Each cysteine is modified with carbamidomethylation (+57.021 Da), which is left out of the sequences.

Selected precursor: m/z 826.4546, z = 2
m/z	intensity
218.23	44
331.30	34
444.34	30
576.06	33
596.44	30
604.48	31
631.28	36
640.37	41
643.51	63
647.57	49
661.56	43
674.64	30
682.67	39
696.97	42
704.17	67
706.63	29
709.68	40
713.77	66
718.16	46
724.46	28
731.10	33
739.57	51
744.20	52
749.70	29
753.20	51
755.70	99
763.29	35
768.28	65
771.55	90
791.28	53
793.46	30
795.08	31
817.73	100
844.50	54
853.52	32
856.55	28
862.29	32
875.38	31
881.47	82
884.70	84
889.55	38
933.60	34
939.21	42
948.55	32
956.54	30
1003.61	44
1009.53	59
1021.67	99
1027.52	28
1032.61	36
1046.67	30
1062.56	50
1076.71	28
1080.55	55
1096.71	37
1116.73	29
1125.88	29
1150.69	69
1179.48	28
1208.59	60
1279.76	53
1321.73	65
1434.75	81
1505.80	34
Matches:
#1 AATEEEHLKAQLLAK (99%)
Chemical formula: C72H122N20O24
Precursor error: +0.3 ppm
Share of listed intensity explained: 48%
Taxon: Pogona vitticeps
Order not shown by the fragments: T3-E4
Ions assigned: 218.23 y(2) | 331.30 y(3) | 444.34 y(4) | 576.06 y(10)²⁺ | 631.28 b(6) | 640.37 y(11)²⁺ | 643.51 y(6) | 755.70 y(13)²⁺ | 768.28 b(7) | 771.55 y(7) | 817.73 precursor-H2O²⁺ | 881.47 b(8) | 884.70 y(8) | 1009.53 b(9) | 1021.67 y(9) | 1062.56 b(10)-H2O | 1080.55 b(10) | 1150.69 y(10) | 1208.59 b(11) | 1279.76 y(11) | 1321.73 b(12) | 1434.75 b(13) | 1505.80 b(14)

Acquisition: The sample was sourced from Pogona vitticeps. Protease for the digest: trypsin. Data were collected on Orbitrap Fusion Lumos. MS2 resolution: low (0.5 m/z tolerance).